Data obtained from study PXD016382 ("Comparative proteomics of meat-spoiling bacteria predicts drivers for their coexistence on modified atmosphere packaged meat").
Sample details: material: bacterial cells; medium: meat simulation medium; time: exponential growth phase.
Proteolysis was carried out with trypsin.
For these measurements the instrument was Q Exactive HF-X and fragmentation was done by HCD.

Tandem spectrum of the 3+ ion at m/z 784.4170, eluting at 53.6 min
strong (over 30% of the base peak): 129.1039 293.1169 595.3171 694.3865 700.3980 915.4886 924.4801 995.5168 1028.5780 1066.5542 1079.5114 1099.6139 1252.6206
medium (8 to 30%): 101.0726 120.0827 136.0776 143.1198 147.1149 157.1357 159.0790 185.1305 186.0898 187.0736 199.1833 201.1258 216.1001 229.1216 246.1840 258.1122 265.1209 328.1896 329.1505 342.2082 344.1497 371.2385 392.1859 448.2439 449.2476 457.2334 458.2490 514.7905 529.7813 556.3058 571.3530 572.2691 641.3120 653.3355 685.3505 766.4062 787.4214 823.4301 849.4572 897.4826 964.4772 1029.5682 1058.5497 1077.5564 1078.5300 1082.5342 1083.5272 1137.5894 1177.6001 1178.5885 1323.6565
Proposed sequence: KLESLESQLAN(+0.98)AAATEVFSDVK (confidence 98%)
Formula: C102H167N25O38; Theoretical neutral mass: 2350.1904 Da; Precursor error: +16.5 ppm; Intensity explained: 67%; Bonds covered: 15 of 21; From protein: Alanine--tRNA ligase (alaS, A0ABP2B520); Protein positions: 763-784
Fragment matches:
m/z 147.1149: y(1)
m/z 246.1840: y(2)
m/z 448.2439: y(4)
m/z 595.3171: y(5)
m/z 694.3865: y(6)
m/z 823.4301: y(7)
m/z 924.4801: y(8)
m/z 995.5168: y(9)
m/z 1066.5542: y(10)
m/z 1137.5894: y(11)
m/z 1252.6206: y(12)
m/z 1323.6565: y(13)
m/z 571.3530: b(5)
m/z 700.3980: b(6)
m/z 915.4886: b(8)
m/z 458.2490: b(8)(2+)
m/z 1028.5780: b(9)
m/z 514.7905: b(9)(2+)
m/z 1099.6139: b(10)
m/z 129.1039: y(1)-H2O
m/z 897.4826: b(8)-H2O
m/z 449.2476: b(8)-H2O(2+)
m/z 157.1357: int. LA-CO
m/z 159.0790: int. AN(+0.98)-CO
m/z 185.1305: int. LA
m/z 187.0736: int. AN(+0.98)
m/z 201.1258: int. SL
m/z 216.1001: int. SQ
m/z 229.1216: int. EV
m/z 258.1122: int. AN(+0.98)A
m/z 329.1505: int. AN(+0.98)AA
m/z 101.0726: Imm-Q
m/z 120.0827: Imm-F